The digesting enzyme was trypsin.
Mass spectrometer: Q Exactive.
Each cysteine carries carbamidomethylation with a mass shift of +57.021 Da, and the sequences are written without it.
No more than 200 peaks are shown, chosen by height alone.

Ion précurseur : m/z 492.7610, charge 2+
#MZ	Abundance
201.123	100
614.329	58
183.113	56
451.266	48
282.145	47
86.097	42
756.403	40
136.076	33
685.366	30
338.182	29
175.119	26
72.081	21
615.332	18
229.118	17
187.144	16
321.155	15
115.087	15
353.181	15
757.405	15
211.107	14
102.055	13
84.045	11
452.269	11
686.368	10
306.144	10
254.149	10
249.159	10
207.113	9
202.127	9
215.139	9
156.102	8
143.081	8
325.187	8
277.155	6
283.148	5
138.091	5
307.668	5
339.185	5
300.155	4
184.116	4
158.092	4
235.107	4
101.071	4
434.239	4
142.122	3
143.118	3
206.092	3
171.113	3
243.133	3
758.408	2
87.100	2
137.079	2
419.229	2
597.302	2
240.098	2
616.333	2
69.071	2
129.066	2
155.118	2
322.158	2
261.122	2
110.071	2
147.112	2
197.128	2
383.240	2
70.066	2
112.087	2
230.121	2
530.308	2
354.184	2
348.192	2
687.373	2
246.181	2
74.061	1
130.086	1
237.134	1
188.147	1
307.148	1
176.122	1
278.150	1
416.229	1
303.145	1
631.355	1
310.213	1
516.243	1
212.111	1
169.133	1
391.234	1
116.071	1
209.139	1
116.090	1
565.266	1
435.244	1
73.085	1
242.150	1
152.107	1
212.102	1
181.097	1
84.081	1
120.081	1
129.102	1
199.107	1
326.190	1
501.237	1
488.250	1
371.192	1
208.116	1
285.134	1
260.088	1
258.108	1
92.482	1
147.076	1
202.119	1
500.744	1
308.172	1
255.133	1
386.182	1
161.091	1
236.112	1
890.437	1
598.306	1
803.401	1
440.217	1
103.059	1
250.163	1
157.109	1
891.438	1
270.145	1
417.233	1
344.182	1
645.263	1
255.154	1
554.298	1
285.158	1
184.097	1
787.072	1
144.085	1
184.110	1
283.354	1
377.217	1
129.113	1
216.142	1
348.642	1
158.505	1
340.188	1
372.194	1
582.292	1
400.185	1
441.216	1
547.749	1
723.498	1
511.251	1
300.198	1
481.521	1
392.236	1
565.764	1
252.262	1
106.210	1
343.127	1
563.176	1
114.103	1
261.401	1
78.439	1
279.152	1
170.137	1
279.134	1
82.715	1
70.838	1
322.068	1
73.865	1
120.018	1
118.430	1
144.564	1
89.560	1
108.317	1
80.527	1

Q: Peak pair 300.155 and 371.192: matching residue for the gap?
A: The peaks are 71.037 apart, matching alanine (A) with residue mass 71.037.

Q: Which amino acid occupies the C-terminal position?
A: R (arginine).

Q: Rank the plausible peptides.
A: EVAAYLYR 99%

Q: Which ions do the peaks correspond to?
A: 72.081 Imm-V, 73.085 Imm-V iso1, 84.045 Imm-E-H2O, 86.097 Imm-L/I, 87.100 Imm-L/I iso1, 102.055 a1, 103.059 a1 iso1, 112.087 Imm-R-NH3, 115.087 internal-AA-CO, 116.090 internal-AA-CO iso1, 129.113 Imm-R, 136.076 Imm-Y, 137.079 Imm-Y iso1, 143.081 internal-AA, 143.118 internal-VA-CO, 144.085 internal-AA iso1, 157.109 y1-H2O, 158.092 y1-NH3, 171.113 internal-VA, 175.119 y1, 176.122 y1 iso1, 201.123 a2, 202.127 a2 iso1, 207.113 internal-AY-CO, 208.116 internal-AY-CO iso1, 211.107 b2-H2O, 212.111 b2-H2O iso1, 229.118 b2, 230.121 b2 iso1, 235.107 internal-AY, 236.112 internal-AY iso1, 242.150 internal-VAA, 249.159 internal-YL-CO, 250.163 internal-YL-CO iso1, 277.155 internal-YL, 282.145 b3-H2O, 283.148 b3-H2O iso1, 300.155 b3, 306.144 internal-AAY, 307.148 internal-AAY iso1, 307.668 y4++, 308.172 y4++ iso1, 321.155 y2-NH3, 322.158 y2-NH3 iso1, 338.182 y2, 339.185 y2 iso1, 340.188 y2 iso2, 348.192 internal-AYL, 353.181 b4-H2O, 354.184 b4-H2O iso1, 371.192 b4, 419.229 internal-AAYL, 434.239 y3-NH3, 435.244 y3-NH3 iso1, 440.217 internal-YLY, 451.266 y3, 452.269 y3 iso1, 511.251 internal-AYLY, 516.243 b5-H2O, 597.302 y4-NH3, 598.306 y4-NH3 iso1, 614.329 y4, 615.332 y4 iso1, 616.333 y4 iso2, 685.366 y5, 686.368 y5 iso1, 687.373 y5 iso2, 756.403 y6, 757.405 y6 iso1, 758.408 y6 iso2

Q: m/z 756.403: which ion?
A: The ion y6 gives the peak at m/z 756.403; it corresponds to the last 6 residues (AAYLYR), charge 1+.

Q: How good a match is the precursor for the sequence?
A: Using the theoretical m/z of 492.7611, one obtains an error of -0.2 ppm.

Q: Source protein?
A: Alanine--glyoxylate aminotransferase (A0A8C4EA06), residues 331 to 338; the same sequence is also encoded elsewhere (other genes: 5).

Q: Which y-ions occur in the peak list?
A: y1, y2, y3, y4, y5 and y6.